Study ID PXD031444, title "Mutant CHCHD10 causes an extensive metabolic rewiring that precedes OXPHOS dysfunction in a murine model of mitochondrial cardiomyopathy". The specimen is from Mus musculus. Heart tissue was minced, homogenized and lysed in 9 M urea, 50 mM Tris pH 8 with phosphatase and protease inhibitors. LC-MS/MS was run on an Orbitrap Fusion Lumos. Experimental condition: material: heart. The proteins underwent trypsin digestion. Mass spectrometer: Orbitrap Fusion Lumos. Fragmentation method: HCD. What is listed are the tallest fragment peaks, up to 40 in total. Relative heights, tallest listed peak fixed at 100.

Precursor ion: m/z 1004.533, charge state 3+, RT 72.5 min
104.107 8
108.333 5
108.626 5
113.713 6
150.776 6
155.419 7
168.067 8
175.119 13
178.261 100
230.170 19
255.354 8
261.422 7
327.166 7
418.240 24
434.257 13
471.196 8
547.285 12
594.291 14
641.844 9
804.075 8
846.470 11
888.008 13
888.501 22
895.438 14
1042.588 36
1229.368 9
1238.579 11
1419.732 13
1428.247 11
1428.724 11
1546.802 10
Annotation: 1042.588 y10, 418.240 y4, 594.291 b2, 895.438 b5, 434.257 b1, 888.008 y14 2+, 175.119 y1, 547.285 y5, 846.470 y8
Possible identities:
#1 [TMTpro]-EC[Carbamidomethyl]LGMNLDGNK[TMTpro]EPVSLVESGVR: 0.90
Modified residues: a TMTpro tag on the N-terminus, carbamidomethylation on C2 and a TMTpro tag on K11 | Elemental formula: C115[13C]14H217N31[15N]4O42S2 | Theoretical neutral mass: 3010.5713 Da | Intensity explained: 33% | Backbone bonds with an ion: 9 of 21 | Source protein: tRNA (guanine(6)-N(2))-methyltransferase THUMP3 (Thumpd3, P97770) | Neutral mass: 3010.577 Da | Order not shown by the fragments: L3-M5, N6-D8, G9-E12, P13-V14, S15-V17, S19-V21